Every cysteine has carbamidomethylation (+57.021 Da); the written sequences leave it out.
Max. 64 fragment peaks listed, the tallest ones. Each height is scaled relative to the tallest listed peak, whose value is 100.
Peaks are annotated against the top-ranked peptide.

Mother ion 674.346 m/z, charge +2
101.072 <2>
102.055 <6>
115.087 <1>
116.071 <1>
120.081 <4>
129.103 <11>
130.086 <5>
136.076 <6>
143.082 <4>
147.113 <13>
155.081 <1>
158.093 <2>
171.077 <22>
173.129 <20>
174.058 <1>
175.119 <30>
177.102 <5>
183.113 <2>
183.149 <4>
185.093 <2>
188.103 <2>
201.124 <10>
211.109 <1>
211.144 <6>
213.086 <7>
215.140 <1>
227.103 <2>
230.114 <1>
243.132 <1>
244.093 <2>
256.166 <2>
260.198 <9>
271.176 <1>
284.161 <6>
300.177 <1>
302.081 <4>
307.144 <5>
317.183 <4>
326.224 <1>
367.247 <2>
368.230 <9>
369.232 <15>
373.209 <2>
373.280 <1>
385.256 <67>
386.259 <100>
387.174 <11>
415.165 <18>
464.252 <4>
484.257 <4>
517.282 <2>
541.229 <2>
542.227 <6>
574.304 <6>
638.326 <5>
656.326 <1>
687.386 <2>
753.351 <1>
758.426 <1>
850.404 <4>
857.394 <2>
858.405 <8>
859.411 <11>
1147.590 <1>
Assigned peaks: 147.113 (y1), 307.144 (y2), 517.282 (y4), 574.304 (y5), 687.386 (y6), 758.426 (y7), 1147.590 (y11), 201.124 (b2), 129.103 (y1-H2O), 130.086 (y1-NH3), 183.113 (b2-H2O), 173.129 (a2)
Proposed peptide: TVSTSNALGPLCK
Certainty: good, 90%
Next best: n/a
Mods: only the fixed ones
Formula: C56H98N16O20S
Calculated monoisotopic mass: 1346.6864 Da
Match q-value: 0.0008
Species: Felis catus

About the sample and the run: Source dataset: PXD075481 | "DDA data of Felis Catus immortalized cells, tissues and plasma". Source organism: Felis catus. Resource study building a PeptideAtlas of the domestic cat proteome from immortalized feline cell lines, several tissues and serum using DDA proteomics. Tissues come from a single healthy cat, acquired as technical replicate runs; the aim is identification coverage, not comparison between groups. Experimental condition: material: brain tissue; health: healthy. The proteins were cleaved with trypsin. Acquisition details: instrument Q Exactive HF, fragmentation HCD.